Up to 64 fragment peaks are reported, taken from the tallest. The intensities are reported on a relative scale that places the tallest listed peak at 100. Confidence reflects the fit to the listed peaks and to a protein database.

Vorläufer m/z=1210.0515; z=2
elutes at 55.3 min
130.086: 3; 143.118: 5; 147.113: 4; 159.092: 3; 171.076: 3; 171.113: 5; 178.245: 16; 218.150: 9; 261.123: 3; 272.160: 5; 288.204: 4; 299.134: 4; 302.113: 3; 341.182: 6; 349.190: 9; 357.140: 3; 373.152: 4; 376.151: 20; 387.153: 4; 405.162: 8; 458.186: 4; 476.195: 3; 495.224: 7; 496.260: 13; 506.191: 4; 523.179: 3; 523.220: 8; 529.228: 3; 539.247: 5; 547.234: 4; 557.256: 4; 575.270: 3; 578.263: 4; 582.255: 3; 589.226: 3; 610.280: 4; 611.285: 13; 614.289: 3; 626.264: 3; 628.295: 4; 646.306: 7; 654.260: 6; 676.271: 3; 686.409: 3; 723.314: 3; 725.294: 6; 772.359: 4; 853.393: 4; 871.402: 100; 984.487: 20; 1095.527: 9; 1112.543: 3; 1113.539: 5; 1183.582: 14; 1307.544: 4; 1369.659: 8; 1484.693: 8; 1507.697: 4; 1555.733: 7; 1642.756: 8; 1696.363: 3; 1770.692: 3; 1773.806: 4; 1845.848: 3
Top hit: AVTSTDAMSADWAQLPYDFMAK
Certainty: 99%
PTMs: none
Calculated monoisotopic mass: 2418.0872 Da
Mass error: +0.5 ppm
Matched intensity: 74%
Backbone bonds with an ion: 17 of 21
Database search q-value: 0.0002
Measured neutral mass: 2418.088 Da
Residues the ladder does not order: A1-V2, S4-D6, P16-Y17
Marked peaks: 130.086 -> y(1)-NH3, 143.118 -> a(2), 147.113 -> y(1), 159.092 -> immonium W, 171.113 -> b(2), 218.150 -> y(2), 261.123 -> internal PY, 272.160 -> b(3), 302.113 -> internal DW, 341.182 -> b(4)-H2O, 349.190 -> y(3), 373.152 -> internal ADW, 376.151 -> internal PYD, 405.162 -> internal TSTD, 496.260 -> y(4), 523.220 -> internal PYDF, 557.256 -> b(6)-H2O, 575.270 -> b(6), 611.285 -> y(5), 628.295 -> b(7)-H2O, 646.306 -> b(7), 654.260 -> internal PYDFM, 725.294 -> internal PYDFMA, 853.393 -> y(7)-H2O, 871.402 -> y(7), 984.487 -> y(8), 1095.527 -> y(9)-NH3, 1112.543 -> y(9), 1183.582 -> y(10), 1369.659 -> y(11), 1484.693 -> y(12), 1555.733 -> y(13), 1642.756 -> y(14), 1773.806 -> y(15)

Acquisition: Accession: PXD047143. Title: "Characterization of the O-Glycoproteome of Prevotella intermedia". The specimen is from Prevotella intermedia ATCC 25611 = DSM 20706. Sample conditions: strain: ATCC 25611. The enzyme used for digestion was trypsin. Spectra from Orbitrap Fusion Lumos, fragmentation method HCD.